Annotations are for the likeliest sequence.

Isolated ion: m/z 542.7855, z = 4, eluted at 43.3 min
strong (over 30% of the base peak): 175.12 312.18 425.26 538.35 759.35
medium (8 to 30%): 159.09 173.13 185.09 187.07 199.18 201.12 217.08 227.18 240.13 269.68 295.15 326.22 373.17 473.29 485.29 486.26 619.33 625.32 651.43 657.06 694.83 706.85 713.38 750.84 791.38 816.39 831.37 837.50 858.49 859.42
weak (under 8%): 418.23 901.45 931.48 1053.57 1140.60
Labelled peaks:
- y3+, 425.26
- y4+, 538.35
- y1+, 175.12
- y2+, 312.18
- b14++, 759.35
- y5+, 651.43
- internal-LL-CO, 199.18
- y11++, 619.33
- y7+, 837.50
- b13++, 694.83
- b2-H2O+, 240.13
- b14-NH3++, 750.84
- internal-EG, 187.07
- internal-PS, 185.09
- internal-LL, 227.18
- internal-DT, 217.08
- b4+, 486.26
- y4++, 269.68
- b3+, 373.17
- y5++, 326.22
- y2-NH3+, 295.15
- b8+, 931.48
- y9+, 1053.57
- y10+, 1140.60
Candidate: KEDLTKDTPSSEGELLIHR, near certain
Modified residues: none
Theoretical neutral mass: 2167.1121 Da
Bonds covered: 12 of 18
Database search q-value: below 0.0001
Protein's organism: Mus musculus
Measured neutral mass: 2167.113 Da
Order not shown by the fragments: K1-D3, T5-T8, S11-E12

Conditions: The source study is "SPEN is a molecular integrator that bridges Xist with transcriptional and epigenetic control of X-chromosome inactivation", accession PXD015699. The sample comes from Mus musculus. Sample details: material: nuclear extract; extract: GFP-trap immunoprecipitate. Proteolysis was carried out with trypsin. MS instrument: Q Exactive HF-X | fragmentation: HCD.